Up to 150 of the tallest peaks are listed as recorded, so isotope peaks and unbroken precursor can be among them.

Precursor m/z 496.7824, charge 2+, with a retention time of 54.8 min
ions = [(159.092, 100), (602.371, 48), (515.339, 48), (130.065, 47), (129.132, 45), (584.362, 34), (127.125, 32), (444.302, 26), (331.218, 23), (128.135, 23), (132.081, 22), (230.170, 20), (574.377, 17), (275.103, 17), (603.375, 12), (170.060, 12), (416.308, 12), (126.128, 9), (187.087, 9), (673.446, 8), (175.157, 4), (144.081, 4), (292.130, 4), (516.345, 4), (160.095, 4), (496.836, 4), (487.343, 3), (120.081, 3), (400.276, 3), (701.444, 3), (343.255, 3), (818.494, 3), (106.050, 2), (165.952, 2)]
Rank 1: [TMT6plex]-TIASVWS (confidence 99%)
Calculated monoisotopic mass: 991.5541 Da; Share of listed intensity explained: 78%; Bonds covered: 6 of 6; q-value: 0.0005; From protein: Hemoglobin, beta adult 2 (hbba2, Q6ZM12); Residues: 11-17; Taxon: Danio rerio; Measured neutral mass: 991.550 Da
Peak assignments:
- 159.09: Imm-W
- 602.37: b4
- 515.34: b3
- 129.13: reporter ion
- 584.36: b4-H2O
- 127.13: reporter ion
- 444.30: b2
- 331.22: b1
- 128.14: reporter ion
- 230.17: cleaved tag
- 574.38: a4
- 603.38: b4+i
- 416.31: a2
- 126.13: reporter ion
- 673.45: a5
- 292.13: y2
- 516.35: b3+i
- 160.10: Imm-W+i
- 487.34: a3
- 701.44: b5
- 106.05: y1

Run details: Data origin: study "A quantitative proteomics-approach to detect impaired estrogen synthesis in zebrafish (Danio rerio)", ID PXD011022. Sample: Danio rerio. Experimental condition: material: liver; time: 21 days exposure. Peptides were produced with trypsin as the protease. Instrument = Q Exactive.